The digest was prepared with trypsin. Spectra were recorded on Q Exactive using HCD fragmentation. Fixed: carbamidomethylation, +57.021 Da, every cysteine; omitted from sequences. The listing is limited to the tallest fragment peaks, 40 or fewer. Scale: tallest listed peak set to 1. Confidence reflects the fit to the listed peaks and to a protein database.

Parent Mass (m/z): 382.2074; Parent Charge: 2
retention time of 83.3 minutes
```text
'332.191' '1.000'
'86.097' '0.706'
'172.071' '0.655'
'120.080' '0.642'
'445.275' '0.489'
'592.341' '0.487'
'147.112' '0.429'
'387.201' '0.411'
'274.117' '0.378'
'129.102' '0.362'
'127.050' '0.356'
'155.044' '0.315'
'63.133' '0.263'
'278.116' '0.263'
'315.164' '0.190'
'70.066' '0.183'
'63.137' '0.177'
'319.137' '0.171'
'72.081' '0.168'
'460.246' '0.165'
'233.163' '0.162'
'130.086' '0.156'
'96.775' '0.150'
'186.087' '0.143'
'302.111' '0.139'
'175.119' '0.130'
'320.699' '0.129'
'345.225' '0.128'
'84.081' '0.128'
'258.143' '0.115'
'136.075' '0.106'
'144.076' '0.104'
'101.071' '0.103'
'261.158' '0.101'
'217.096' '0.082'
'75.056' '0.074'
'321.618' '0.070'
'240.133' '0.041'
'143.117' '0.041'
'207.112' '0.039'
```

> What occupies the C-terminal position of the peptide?
Lysine, written K.

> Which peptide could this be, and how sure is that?
GNFLGQK 0.95

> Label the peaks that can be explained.
147.112	y1
332.191	y3
445.275	y4
592.341	y5
172.071	b2
319.137	b3
129.102	y1-H2O
130.086	y1-NH3
258.143	y2-NH3
315.164	y3-NH3
155.044	b2-NH3
302.111	b3-NH3
144.076	a2
186.087	GQ internal
233.163	FL-CO internal
261.158	FL internal
84.081	imm(K-NH3)
86.097	imm(L/I)
101.071	imm(Q)
120.080	imm(F)